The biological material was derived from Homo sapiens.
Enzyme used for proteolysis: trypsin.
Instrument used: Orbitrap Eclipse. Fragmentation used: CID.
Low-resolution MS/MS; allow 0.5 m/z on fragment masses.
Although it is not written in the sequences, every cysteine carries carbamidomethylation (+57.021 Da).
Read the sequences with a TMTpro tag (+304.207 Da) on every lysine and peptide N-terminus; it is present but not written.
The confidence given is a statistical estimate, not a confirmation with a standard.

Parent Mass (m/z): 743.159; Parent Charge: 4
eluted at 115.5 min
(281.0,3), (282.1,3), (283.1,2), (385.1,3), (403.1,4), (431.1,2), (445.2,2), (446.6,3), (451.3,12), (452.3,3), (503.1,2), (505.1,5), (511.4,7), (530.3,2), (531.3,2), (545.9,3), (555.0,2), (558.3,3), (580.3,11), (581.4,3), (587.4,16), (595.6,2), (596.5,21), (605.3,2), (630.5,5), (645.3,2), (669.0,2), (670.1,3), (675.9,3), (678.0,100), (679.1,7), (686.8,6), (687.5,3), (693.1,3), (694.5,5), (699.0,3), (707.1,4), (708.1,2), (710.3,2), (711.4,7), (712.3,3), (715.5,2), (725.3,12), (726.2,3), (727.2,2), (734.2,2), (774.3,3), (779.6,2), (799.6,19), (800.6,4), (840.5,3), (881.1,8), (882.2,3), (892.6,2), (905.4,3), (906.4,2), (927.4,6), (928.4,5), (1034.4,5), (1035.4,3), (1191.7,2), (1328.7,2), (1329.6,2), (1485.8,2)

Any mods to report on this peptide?
No reportable modification.

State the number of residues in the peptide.
The peptide is 20 residues long.

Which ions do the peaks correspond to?
451.3 -> y1 | 580.3 -> y2 | 711.4 -> y3 | 927.4 -> y5 | 799.6 -> y11(2+) | 881.1 -> y12(2+) | 1485.8 -> b10 | 596.5 -> b8-H2O(2+) | 678.0 -> b9-H2O(2+) | 452.3 -> y1 isotope | 581.4 -> y2 isotope | 712.3 -> y3 isotope

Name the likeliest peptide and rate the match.
ILTFLESTYIPPSYISEMEK
Probability correct: 99%